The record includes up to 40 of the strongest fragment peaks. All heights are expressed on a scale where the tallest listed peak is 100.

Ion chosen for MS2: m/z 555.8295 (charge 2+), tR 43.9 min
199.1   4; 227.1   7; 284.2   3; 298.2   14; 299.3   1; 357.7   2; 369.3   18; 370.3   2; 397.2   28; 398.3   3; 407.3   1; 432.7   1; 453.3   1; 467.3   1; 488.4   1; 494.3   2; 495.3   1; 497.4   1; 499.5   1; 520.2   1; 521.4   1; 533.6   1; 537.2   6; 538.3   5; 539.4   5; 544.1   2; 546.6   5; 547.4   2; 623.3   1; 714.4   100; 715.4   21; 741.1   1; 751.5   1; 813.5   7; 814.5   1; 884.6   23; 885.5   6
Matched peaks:
714.4,y6
357.7,y6++
813.5,y7 +V
884.6,y8 +A
227.1,b2 +LL
298.2,b3 +A
397.2,b4 +V
494.3,b5 +P
623.3,b6 +E
199.1,a2
369.3,a4
398.3,b4 13C
715.4,y6 13C
814.5,y7 13C
885.5,y8 13C
Plausible peptides: {"LLAVPEAEIR": "99%"}
PTMs: none | Monoisotopic mass: 1109.6445 Da | Mass error: -0.0 ppm | Backbone bonds with an ion: 5 of 9 | Order taken from the database: A7-R10

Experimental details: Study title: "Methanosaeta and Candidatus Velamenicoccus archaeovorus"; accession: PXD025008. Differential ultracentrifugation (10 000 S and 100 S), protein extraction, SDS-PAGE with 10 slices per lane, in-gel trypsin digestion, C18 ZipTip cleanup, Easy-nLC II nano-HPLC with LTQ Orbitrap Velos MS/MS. Sample conditions: run type: fraction series; organism: Methanosaeta and Candidatus Velamenicoccus archaeovorus (enrichment culture); material: cells; medium: methanogenic medium with limonene as carbon source; fraction: gel slice 02. Proteolysis: trypsin. Spectra were acquired by CID fragmentation; the instrument was LTQ Orbitrap Velos. Expect fragment mass errors of up to 0.5 m/z.